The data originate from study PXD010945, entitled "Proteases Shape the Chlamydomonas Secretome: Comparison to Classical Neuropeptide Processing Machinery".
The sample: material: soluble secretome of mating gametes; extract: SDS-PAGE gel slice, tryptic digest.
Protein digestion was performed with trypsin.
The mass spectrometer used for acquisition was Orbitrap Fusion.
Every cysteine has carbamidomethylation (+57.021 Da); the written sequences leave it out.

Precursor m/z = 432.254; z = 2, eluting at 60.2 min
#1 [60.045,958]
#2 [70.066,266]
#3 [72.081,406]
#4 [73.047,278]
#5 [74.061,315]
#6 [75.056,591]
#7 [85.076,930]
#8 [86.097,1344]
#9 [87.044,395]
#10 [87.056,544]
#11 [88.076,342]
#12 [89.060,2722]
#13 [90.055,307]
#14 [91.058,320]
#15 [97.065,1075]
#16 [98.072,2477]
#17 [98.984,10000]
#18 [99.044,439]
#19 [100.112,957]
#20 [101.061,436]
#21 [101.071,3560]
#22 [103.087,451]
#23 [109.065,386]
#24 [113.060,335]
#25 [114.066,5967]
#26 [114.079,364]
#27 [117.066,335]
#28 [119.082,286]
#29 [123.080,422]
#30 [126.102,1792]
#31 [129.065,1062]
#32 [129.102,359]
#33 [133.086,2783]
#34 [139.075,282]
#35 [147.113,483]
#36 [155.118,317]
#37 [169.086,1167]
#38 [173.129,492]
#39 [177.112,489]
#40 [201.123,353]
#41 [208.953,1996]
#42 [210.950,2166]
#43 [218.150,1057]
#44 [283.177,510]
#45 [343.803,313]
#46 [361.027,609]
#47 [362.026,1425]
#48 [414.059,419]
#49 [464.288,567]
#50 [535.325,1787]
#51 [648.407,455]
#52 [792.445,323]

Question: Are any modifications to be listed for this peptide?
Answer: No, none.

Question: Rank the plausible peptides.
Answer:
1. AGSLAFVAK | 99%

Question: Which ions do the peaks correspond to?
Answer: imm. S 60.045 | imm. V 72.081 | imm. L/I 86.097 | a2 101.071 | b2 129.065 | y1-H2O 129.102 | y1 147.113 | y2-NH3 201.123 | y2 218.150 | y4 464.288 | y5 535.325 | y6 648.407

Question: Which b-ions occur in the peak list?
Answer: b2.

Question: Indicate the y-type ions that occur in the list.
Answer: y1, y2, y4, y5 and y6.

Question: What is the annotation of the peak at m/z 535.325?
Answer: The ion y5 accounts for m/z 535.325: the last 5 residues (AFVAK), charge 1+.